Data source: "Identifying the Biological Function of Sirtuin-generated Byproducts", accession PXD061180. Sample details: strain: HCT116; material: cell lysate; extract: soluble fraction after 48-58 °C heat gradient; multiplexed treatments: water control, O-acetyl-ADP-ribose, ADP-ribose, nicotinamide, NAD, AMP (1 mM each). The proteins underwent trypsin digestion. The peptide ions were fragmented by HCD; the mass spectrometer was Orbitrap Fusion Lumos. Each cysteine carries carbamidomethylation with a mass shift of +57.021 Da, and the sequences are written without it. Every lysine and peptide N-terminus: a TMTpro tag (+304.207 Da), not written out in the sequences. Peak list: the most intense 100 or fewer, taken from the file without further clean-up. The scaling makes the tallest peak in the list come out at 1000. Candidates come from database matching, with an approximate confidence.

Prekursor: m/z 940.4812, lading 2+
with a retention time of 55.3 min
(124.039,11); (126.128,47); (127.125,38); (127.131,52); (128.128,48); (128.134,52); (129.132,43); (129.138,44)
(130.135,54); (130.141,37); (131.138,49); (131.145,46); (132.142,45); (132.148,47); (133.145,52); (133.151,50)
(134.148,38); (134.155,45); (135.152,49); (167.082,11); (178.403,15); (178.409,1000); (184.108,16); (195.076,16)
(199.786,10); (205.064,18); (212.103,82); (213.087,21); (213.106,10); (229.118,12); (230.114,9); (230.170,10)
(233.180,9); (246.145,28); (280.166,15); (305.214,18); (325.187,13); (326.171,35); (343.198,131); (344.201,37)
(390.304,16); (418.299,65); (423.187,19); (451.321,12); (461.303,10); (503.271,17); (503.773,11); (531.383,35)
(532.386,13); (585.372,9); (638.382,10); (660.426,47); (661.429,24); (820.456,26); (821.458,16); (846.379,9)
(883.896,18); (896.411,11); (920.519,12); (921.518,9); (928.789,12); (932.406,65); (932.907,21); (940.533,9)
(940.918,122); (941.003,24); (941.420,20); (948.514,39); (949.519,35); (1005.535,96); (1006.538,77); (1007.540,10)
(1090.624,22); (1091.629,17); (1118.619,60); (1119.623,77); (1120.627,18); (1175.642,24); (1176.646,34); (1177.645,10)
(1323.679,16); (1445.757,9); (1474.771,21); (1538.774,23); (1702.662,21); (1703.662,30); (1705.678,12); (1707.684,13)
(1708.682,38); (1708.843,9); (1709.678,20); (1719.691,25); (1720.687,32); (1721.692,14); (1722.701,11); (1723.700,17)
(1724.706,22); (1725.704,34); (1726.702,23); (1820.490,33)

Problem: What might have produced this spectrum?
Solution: {"IIECQGIGM(ox)TNPNL": "firm, 99%"}

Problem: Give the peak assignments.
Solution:
y3: 343.198
b6: 1005.535
b6 isotope: 1006.538
b7 isotope: 1119.623
b1: 418.299
b7: 1118.619
reporter ion: 130.135
reporter ion: 133.145
reporter ion: 127.131
reporter ion: 128.134
reporter ion: 133.151
reporter ion: 135.152
reporter ion: 131.138
reporter ion: 128.128
b3: 660.426
reporter ion: 126.128
reporter ion: 132.148
reporter ion: 131.145
reporter ion: 132.142
reporter ion: 134.155
reporter ion: 129.138
reporter ion: 129.132
b5: 948.514
reporter ion: 134.148
reporter ion: 127.125
reporter ion: 130.141
y3 isotope: 344.201
b2: 531.383
y3-NH3: 326.171
b5 isotope: 949.519
b8 isotope: 1176.646
y2: 246.145
b4: 820.456
b3 isotope: 661.429
b8: 1175.642
a7: 1090.624
intact tag: 305.214
b7 2nd isotope: 1120.627
a7 isotope: 1091.629
b4 isotope: 821.458
a1: 390.304
b2 isotope: 532.386
y3-H2O: 325.187
y2-NH3: 229.118
a5: 920.519
b8 2nd isotope: 1177.645
b6 2nd isotope: 1007.540
a5 isotope: 921.518

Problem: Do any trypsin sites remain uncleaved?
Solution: There are none.